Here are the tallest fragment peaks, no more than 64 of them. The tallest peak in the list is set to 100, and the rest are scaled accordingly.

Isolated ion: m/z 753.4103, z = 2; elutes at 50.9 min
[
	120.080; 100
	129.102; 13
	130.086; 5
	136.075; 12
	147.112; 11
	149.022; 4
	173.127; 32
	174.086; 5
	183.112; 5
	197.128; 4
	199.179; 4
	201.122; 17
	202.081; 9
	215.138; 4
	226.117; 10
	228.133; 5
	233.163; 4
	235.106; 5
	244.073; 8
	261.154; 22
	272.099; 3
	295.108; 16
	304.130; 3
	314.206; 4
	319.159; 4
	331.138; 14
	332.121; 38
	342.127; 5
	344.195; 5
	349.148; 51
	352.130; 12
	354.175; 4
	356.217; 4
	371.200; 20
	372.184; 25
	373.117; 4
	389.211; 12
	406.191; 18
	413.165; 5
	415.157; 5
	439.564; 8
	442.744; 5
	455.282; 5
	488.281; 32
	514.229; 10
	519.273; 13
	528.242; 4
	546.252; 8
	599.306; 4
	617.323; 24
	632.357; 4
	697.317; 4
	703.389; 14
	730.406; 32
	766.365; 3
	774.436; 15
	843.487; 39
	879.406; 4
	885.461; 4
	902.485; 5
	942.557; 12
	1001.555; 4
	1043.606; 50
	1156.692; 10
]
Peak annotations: 120.080 [imm(F)]; 349.148 [b3]; 1043.606 [y9]; 843.487 [y7]; 332.121 [b3-NH3]; 173.127 [int(TV-CO)]; 730.406 [y6]; 488.281 [y4]; 372.184 [y3-NH3]; 617.323 [y5]; 261.154 [y2]; 371.200 [y3-H2O]; 201.122 [int(TV)]; 331.138 [b3-H2O]; 129.102 [y1-H2O]; 389.211 [y3]; 942.557 [y8]; 147.112 [y1]; 1156.692 [y10]; 202.081 [b2]; 546.252 [b5-NH3]; 235.106 [int(SF)]; 183.112 [int(TV-H2O)]; 228.133 [int(VQ)]; 455.282 [int(VLIE)]; 130.086 [y1-NH3]; 174.086 [a2]; 356.217 [int(LIE)]; 197.128 [int(IT-H2O)]; 215.138 [int(IT)]; 599.306 [y5-H2O]; 314.206 [int(ITV)]
Ranking:
* NSFITVLIEVQNK at M+1: 80%
* N(deam)SFITVLIEVQNK: 5%

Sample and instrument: The sample was obtained from Homo sapiens. Enzyme: trypsin. Ions fragmented via HCD.